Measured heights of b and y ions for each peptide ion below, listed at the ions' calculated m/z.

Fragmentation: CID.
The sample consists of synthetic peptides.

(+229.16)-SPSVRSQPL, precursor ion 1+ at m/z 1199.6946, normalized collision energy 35
501.287 194 b3
600.346 388 y5
699.415 179 y6
756.457 597 b5
786.447 60 y7
843.489 597 b6
883.500 388 y8
971.547 999 b7
1068.600 298 b8

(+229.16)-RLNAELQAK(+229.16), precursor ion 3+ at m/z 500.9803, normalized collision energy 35
188.642 10 y1 2+
193.639 10 b1 2+
288.189 40 y3 2+
307.203 40 b3 2+
342.721 50 b4 2+
344.731 70 y4 2+
376.276 440 y1
386.271 30 b1
407.243 999 b5 2+
409.253 10 y5 2+
444.771 60 y6 2+
447.313 739 y2
463.785 290 b6 2+
527.814 619 b7 2+
558.335 180 y8 2+
563.333 190 b8 2+
575.371 370 y3
613.398 60 b3
684.435 40 b4
688.456 270 y4
813.478 150 b5
817.498 30 y5
888.535 20 y6
926.562 90 b6
1002.578 20 y7
1054.621 20 b7
1125.658 10 b8

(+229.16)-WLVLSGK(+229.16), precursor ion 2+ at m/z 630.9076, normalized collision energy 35
376.276 90 y1
416.250 549 b1
433.297 290 y2
520.329 589 y3
529.334 999 b2
633.413 300 y4
732.482 579 y5
741.486 330 b4
828.518 160 b5
845.566 559 y6
885.540 30 b6

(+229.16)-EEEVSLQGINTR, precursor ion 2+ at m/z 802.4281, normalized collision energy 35
276.167 40 y2
359.213 350 b1
390.210 80 y3
488.255 500 b2
503.294 50 y4
560.315 330 y5
617.298 999 b3
688.374 400 y6
716.366 689 b4
803.398 20 b5
888.490 819 y8
916.482 260 b6
987.558 689 y9
1044.541 470 b7
1101.562 320 b8
1116.601 549 y10
1214.647 350 b9
1245.643 450 y11
1328.690 130 b10
1429.737 170 b11

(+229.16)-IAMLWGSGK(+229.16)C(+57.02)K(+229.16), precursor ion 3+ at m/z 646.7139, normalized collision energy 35
343.254 200 b1
376.276 220 y1
414.291 190 b2
447.286 30 y3 2+
475.797 150 y4 2+
519.312 190 y5 2+
536.306 120 y2
545.332 360 b3
547.823 370 y6 2+
658.416 270 b4
697.405 290 y8 2+
701.918 120 b9 2+
762.925 330 y9 2+
781.933 90 b10 2+
798.444 999 y10 2+
844.495 120 b5
893.564 140 y3
901.517 70 b6
950.586 60 y4
988.549 30 b7
1037.618 40 y5
1094.639 90 y6
1280.719 40 y7

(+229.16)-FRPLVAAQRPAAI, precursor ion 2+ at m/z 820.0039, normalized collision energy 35
274.176 20 y3
371.229 61 y4
377.239 82 b1
457.295 20 b6 2+
492.813 20 b7 2+
505.311 20 y10 2+
527.330 41 y5
533.340 265 b2
556.843 143 b8 2+
630.393 143 b3
631.888 367 y12 2+
634.893 979 b9 2+
655.389 61 y6
683.419 41 b10 2+
718.938 122 b11 2+
726.426 143 y7
743.477 102 b4
754.457 918 b12 2+
797.463 306 y8
842.545 61 b5
896.531 102 y9
913.582 61 b6
984.619 143 b7
1009.615 20 y10
1106.668 999 y11
1112.678 143 b8
1268.779 20 b9

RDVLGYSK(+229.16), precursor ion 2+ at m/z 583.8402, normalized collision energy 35
272.135 290 b2
352.690 20 b6 2+
371.204 70 b3
376.276 629 y1
396.206 30 b7 2+
398.742 20 y5 2+
448.276 20 y6 2+
463.308 370 y2
484.288 110 b4
505.790 80 y7 2+
541.309 150 b5
626.371 160 y3
683.393 500 y4
704.373 80 b6
791.405 110 b7
796.477 370 y5
895.545 490 y6
1010.572 999 y7

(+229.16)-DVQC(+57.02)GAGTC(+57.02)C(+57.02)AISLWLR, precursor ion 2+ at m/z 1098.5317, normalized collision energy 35
345.197 642 b1
444.266 428 b2
474.282 357 y3
572.324 714 b3
587.366 214 y4
640.318 71 y10 2+
674.398 642 y5
704.347 428 y12 2+
732.355 428 b4
787.482 285 y6
789.376 500 b5
812.873 71 y14 2+
858.520 357 y7
860.413 928 b6
876.903 71 y15 2+
917.435 357 b7
926.437 143 y16 2+
1018.550 785 y8
1178.581 571 y9
1279.629 285 y10
1336.650 999 y11
1338.544 571 b10
1407.687 428 y12
1409.581 500 b11
1464.709 642 y13
1522.665 500 b12
1609.697 143 b13
1624.739 571 y14
1722.781 143 b14
1752.798 214 y15
1851.866 285 y16
1908.860 143 b15